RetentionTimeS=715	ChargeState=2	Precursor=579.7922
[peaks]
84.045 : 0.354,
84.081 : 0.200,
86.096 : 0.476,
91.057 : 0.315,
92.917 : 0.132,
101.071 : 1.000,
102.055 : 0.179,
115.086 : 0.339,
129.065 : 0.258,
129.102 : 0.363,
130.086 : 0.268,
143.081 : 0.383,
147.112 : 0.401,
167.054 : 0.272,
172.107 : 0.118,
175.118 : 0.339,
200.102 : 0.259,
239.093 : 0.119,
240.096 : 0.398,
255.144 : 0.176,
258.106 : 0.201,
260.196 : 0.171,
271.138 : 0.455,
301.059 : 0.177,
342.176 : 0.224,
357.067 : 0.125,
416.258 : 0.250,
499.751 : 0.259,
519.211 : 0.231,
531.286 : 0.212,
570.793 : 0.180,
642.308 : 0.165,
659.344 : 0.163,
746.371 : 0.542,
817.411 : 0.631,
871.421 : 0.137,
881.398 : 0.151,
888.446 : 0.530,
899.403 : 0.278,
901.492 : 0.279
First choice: AAQAASQDLQR
How sure: secure
Elemental formula: C46H79N17O18
Theoretical neutral mass: 1157.5789 Da
Matched intensity: 58%
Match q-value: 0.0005
Source protein: SWIM-type domain-containing protein (NITMOv2_0263, A0A0K2G7W1)
Measured neutral mass: 1157.570 Da
Labelled peaks:
ion	m/z
immonium Q-17	84.045
immonium L/I	86.096
immonium Q	101.071
a2	115.086
b2	143.081
int AQ-28	172.107
y1	175.118
int AQ	200.102
b3	271.138
b4	342.176
y3	416.258
y9-18^2	499.751
y4	531.286
precursor-18^2	570.793
y5	659.344
y6	746.371
y7	817.411
y8-17	871.421
y8	888.446

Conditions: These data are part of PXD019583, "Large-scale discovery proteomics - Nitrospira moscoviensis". The material is from Nitrospira moscoviensis. Experimental condition: run type: fraction series; strain: M-1; genome: NZ_CP011801.1; material: cells; medium: NOB mineral salts medium with nitrite; setting: membrane bioreactor, steady state; extract: soluble protein fraction, high pH reversed-phase fractionated; fraction: high pH fraction 1. Proteins were subjected to digestion with trypsin. What were the spectra measured on? Q Exactive.